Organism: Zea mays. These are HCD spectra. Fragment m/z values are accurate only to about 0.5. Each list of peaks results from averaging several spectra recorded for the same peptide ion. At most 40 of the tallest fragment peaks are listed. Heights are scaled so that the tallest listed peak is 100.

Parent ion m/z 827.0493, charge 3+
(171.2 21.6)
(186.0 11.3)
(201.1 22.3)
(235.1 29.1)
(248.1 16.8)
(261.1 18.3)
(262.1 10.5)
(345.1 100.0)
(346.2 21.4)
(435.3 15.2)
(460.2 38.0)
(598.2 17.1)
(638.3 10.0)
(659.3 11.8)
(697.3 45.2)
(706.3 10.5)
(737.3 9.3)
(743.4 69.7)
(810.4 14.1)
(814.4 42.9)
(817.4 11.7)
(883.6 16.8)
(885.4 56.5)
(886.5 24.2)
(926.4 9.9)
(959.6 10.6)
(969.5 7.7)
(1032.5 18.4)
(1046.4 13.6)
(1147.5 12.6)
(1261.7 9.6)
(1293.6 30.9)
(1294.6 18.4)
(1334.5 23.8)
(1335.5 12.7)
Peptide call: YGYNAATGEYEDLM[Oxidation]AAGIIDPTK - strong, 90%
Mods: oxidation on M14 | Molecular formula: C109H163N25O39S | Calculated monoisotopic mass: 2478.1261 Da | Order not fixed by the main ion series: Y1-D12, G17-I19, T22-K23
Peak assignments: 345.1 y3, 743.4 y7, 885.4 y9, 814.4 y8, 460.2 y4, 886.5 y9 13C, 1334.5 b12, 1032.5 y10, 248.1 y2, 1335.5 b12 13C